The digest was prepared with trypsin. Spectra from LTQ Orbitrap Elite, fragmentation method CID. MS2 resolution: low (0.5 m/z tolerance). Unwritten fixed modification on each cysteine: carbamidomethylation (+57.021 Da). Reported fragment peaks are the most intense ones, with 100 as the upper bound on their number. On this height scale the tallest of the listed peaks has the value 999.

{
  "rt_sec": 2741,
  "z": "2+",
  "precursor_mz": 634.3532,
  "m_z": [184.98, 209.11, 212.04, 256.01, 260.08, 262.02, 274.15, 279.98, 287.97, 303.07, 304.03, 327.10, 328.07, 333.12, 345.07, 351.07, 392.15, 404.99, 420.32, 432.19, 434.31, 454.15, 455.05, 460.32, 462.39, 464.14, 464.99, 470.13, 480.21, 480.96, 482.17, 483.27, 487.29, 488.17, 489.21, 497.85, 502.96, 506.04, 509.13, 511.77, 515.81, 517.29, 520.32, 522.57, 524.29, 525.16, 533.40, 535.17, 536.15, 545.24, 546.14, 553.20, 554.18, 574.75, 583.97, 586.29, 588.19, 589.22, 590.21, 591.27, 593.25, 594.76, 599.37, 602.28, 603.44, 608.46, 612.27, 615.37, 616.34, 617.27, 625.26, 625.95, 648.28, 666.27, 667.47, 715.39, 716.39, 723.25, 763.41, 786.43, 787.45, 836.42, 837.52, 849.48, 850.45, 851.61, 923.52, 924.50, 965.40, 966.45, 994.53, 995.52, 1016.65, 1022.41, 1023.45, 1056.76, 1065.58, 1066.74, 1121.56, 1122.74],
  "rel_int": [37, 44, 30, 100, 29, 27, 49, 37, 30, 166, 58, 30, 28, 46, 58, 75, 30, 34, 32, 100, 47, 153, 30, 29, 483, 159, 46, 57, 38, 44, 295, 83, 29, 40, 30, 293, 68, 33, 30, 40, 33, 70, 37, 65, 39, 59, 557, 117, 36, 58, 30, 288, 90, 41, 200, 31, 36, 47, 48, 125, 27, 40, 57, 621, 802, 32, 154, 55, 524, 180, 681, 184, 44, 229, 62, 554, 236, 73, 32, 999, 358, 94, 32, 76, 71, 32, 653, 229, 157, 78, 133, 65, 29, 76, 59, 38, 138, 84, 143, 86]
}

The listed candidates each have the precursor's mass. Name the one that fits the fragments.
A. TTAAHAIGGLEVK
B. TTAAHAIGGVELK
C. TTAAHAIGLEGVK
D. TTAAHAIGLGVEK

It is C, TTAAHAIGLEGVK. Matched b and y fragment ions: 21 for A, 20 for B, 24 for C and 20 for D.

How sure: 0.99
Peak labels: 786.43 = y(8) | 625.26 = prec-18(2+) | 923.52 = y(9) | 602.28 = y(6) | 533.40 = y(11)(2+) | 715.39 = y(7) | 462.39 = y(9)(2+) | 787.45 = y(8) iso1 | 482.17 = b(5) | 497.85 = y(10)(2+) | 553.20 = b(6) | 716.39 = y(7) iso1 | 666.27 = b(7) | 924.50 = y(9) iso1 | 583.97 = y(12)(2+) | 303.07 = y(3) | 464.14 = b(5)-18 | 965.40 = b(10) | 454.15 = a(5) | 1121.56 = b(12) | 1065.58 = y(11) | 994.53 = y(10) | 535.17 = b(6)-18 | 432.19 = y(4) | 256.01 = b(3)-18 | 836.42 = b(9) | 554.18 = b(6) iso1 | 1122.74 = b(12) iso1 | 1066.74 = y(11) iso1 | 483.27 = b(5) iso1 | 966.45 = b(10) iso1 | 1022.41 = b(11) | 723.25 = b(8) | 995.52 = y(10) iso1 | 1023.45 = b(11) iso1 | 545.24 = y(5) | 345.07 = b(4) | 274.15 = b(3) | 464.99 = b(5)-18 iso1 | 648.28 = b(7)-18 | 184.98 = b(2)-18 | 536.15 = b(6)-18 iso1 | 837.52 = b(9) iso1 | 327.10 = b(4)-18